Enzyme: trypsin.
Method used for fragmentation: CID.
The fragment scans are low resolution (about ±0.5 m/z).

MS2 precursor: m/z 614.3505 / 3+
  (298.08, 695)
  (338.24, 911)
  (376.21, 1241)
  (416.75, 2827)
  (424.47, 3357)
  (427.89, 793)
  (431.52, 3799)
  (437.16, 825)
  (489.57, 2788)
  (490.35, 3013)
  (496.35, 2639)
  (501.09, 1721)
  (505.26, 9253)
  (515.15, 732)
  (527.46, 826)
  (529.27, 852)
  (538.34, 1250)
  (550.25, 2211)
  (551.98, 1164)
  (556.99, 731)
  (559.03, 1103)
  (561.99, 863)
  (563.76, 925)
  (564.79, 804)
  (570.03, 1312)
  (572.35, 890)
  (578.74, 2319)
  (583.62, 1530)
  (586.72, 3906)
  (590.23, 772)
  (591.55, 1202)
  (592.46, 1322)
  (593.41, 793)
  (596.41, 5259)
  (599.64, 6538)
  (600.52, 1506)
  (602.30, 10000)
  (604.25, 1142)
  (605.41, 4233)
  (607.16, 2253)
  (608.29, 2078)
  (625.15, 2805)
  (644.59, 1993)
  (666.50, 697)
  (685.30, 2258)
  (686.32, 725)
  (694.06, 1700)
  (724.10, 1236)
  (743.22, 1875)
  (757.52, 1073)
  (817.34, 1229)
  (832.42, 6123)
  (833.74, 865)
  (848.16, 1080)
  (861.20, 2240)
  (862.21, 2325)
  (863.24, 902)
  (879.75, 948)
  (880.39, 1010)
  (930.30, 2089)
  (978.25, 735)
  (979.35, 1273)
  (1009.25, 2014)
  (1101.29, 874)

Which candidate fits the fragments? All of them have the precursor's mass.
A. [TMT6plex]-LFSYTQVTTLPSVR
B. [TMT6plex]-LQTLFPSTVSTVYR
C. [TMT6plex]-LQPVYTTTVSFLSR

Choice B ([TMT6plex]-LQTLFPSTVSTVYR). Matched b and y ion counts: 4 for A, 11 for B and 1 for C.

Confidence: almost certain, 99%
Ion assignments: y2 at 338.24 | y3 at 437.16 | y9 2+ at 505.26 | y4 at 538.34 | b3 at 572.35 | y10 2+ at 578.74 | b9-H2O 2+ at 599.64 | y5-H2O at 607.16 | y5 at 625.15 | b4 at 685.30 | b4 isotope at 686.32 | y6 at 724.10 | b5 at 832.42 | b13 2+ at 833.74 | y9 at 1009.25